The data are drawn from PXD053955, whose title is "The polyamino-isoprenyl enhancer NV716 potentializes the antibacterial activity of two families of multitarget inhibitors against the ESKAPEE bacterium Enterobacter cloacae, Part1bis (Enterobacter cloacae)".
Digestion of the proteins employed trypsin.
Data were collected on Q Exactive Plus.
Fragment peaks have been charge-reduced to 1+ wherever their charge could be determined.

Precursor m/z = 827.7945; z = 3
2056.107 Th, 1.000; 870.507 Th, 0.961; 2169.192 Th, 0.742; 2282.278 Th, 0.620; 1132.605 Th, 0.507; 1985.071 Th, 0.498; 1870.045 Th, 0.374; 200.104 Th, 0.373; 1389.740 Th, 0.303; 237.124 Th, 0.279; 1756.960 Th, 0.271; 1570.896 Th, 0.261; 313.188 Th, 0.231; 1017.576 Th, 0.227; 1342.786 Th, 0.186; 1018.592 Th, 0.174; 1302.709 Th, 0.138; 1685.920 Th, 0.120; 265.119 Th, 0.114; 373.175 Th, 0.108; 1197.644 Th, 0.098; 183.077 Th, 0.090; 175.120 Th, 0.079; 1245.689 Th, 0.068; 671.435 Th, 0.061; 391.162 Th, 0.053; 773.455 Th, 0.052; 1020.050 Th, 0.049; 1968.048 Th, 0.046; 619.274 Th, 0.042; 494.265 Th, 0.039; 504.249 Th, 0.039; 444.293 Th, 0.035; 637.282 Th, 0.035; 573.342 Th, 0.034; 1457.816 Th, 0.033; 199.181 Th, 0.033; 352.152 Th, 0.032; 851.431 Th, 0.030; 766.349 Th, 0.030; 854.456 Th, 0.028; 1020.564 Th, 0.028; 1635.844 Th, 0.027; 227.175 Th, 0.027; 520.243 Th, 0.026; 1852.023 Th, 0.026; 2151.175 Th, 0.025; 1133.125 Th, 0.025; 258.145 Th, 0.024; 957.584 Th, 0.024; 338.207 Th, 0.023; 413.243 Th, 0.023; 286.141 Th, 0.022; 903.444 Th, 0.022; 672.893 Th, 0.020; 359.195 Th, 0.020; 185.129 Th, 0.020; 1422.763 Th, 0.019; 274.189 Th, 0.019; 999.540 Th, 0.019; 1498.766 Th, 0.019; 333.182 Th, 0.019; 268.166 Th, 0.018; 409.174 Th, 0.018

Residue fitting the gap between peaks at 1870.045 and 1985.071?
Between the peaks lies a gap of 115.026, matching aspartate (D), for which the residue mass is 115.027.

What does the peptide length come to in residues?
Peptide length = 22 residues.

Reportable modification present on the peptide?
None to report.

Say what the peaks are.
y18 (2056.107), y19 (2169.192), y20 (2282.278), y17 (1985.071), y16 (1870.045), b2 (200.104), y15 (1756.960), y13 (1570.896), b3 (313.188), y11 (1342.786), y14 (1685.920), int KED (373.175), b2-NH3 (183.077), y1 (175.120), y5 (671.435), y18-NH3^2 (1020.050), y17-NH3 (1968.048), y12 (1457.816), int LL-CO (199.181), int LL (227.175), y16-H2O (1852.023), b20 (2151.175), y20-NH3^2 (1133.125), int KE (258.145), int LLAD (413.243), int LA (185.129)

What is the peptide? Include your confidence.
AQLLADLADLDVLSKEDLLNRR
Estimated confidence: very strong

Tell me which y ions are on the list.
y1, y5, y11, y12, y13, y14, y15, y16, y17, y18, y19 and y20.

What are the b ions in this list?
b2, b3 and b20.

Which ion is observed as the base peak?
mz=2056.107; ion=y18; description=the last 18 residues (ADLADLDVLSKEDLLNRR), charge 1+

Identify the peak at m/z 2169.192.
m/z 2169.192 corresponds to y19, i.e. the last 19 residues (LADLADLDVLSKEDLLNRR), charge 1+.